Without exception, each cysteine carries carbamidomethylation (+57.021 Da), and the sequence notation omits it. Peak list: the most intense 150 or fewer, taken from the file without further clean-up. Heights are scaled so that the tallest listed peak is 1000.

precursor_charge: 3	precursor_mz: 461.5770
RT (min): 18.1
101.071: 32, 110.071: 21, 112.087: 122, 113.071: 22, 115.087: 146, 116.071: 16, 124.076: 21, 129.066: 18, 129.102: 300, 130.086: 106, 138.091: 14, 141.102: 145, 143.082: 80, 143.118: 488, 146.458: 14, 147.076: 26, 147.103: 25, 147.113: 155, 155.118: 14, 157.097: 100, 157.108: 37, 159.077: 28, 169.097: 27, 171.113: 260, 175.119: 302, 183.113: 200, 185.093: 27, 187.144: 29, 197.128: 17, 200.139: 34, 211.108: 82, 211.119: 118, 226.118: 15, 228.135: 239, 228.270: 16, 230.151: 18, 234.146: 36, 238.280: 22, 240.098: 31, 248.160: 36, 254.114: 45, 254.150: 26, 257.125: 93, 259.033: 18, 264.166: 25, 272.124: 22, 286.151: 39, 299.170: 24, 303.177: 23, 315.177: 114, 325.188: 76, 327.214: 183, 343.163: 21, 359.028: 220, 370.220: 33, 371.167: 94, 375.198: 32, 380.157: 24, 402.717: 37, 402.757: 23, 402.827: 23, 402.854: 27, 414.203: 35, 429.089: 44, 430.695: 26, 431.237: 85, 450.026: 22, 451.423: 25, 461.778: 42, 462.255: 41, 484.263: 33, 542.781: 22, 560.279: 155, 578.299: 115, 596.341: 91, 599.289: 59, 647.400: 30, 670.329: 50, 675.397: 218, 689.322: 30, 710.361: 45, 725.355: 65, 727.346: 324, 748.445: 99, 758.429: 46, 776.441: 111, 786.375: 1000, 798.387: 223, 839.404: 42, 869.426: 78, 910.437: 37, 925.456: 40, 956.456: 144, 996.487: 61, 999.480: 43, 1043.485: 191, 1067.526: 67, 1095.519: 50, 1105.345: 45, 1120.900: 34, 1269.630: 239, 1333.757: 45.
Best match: INAAARPEEQQR
Conf.: secure, 99%
Runners-up: none in contention
Modifications: none; Monoisotopic mass: 1381.7062 Da; Precursor mass error: +2.1 ppm; Bonds covered: 9 of 11; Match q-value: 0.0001; From protein: GMP synthase (glutamine-hydrolyzing) (G4M0Y0); Protein positions: 530-541
Ions assigned: 101.071 [imm. Q], 112.087 [imm. R-NH3], 157.108 [y1-H2O], 175.119 [y1], 200.139 [a2], 211.108 [b2-NH3], 228.135 [b2], 257.125 [int. NAA], 286.151 [y2-NH3], 299.170 [b3], 303.177 [y2], 370.220 [int. AAAR], 431.237 [y3], 542.781 [y9^2], 560.279 [y4], 578.299 [y10^2], 689.322 [y5], 786.375 [y6], 925.456 [y7-NH3], 996.487 [y8-NH3], 1067.526 [y9-NH3], 1269.630 [y11]
Probably co-isolated: GIRPPPGTK (2+, m/z 461.78): 147.113 [y1], 171.113 [b2], 248.160 [y2], 327.214 [b3], 596.341 [y6], 675.397 [b7], 776.441 [b8]

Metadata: This sample is of Schistosoma mansoni origin. Sample conditions: material: esophageal fragment; time: adult, 45 days after mouse infection. The proteins were cleaved with trypsin.